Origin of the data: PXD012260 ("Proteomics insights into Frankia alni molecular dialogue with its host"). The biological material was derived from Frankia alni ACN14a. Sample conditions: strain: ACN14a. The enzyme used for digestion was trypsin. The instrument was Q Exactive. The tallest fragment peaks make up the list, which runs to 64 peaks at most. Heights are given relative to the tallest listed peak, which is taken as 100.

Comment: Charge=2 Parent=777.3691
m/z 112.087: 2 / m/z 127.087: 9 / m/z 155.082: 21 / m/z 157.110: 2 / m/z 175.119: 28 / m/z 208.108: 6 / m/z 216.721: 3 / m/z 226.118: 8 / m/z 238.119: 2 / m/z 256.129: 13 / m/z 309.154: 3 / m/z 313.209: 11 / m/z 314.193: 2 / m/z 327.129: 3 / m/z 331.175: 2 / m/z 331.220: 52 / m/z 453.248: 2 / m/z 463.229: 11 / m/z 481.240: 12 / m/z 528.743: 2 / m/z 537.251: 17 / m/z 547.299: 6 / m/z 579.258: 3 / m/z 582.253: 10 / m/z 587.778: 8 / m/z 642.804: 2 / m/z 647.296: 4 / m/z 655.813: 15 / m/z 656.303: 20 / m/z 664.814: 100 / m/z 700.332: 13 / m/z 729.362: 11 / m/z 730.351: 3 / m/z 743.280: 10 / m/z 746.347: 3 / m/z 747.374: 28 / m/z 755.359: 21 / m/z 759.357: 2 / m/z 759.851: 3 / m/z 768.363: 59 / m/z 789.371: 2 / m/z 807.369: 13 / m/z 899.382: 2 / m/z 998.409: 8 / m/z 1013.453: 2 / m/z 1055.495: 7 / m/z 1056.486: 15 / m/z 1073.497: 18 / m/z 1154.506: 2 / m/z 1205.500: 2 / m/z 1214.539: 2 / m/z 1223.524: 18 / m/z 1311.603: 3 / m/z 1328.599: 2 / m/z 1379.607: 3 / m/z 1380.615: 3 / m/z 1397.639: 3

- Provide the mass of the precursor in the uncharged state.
  With 1.00728 as the proton mass, (m/z − 1.00728) × 2 = 1552.724 Da.

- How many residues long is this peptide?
  Peptide length = 16 residues.

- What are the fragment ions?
  y1 at 175.119 | y2 at 331.220 | y4 at 547.299 | y6 at 747.374 | y10 at 1073.497 | y10++ at 537.251 | y11++ at 587.778 | y13++ at 664.814 | y14++ at 700.332 | b2 at 155.082 | b3 at 226.118 | b6 at 481.240 | b10 at 807.369 | b14 at 1223.524 | b15 at 1379.607 | y1-H2O at 157.110 | y2-H2O at 313.209 | y2-NH3 at 314.193 | y6-H2O at 729.362 | y6-NH3 at 730.351 | y10-H2O at 1055.495 | y10-NH3++ at 528.743 | y11-NH3++ at 579.258 | y12-NH3 at 1214.539 | y13-NH3 at 1311.603 | y13-H2O++ at 655.813 | y13-NH3++ at 656.303 | b3-H2O at 208.108 | b6-H2O at 463.229 | b14-H2O at 1205.500 | a2 at 127.087 | a6 at 453.248 | p-H2O++ at 768.363 | int(PGT-H2O) at 238.119 | int(PGT) at 256.129 | int(PGGD) at 327.129 | immonium R-NH3 at 112.087 | b15 13C at 1380.615

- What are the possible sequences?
  GPAPGTPGGDAETDRR (almost certain)

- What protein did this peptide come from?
  Serine O-acetyltransferase (FRAAL6257, Q0RCE5), residues 42 to 57.

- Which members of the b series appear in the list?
  b2, b3, b6, b10, b14 and b15.

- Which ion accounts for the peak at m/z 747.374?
  m/z 747.374 represents y6, namely the last 6 residues (AETDRR), charge 1+.

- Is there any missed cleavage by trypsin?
  1, C-terminal to R15.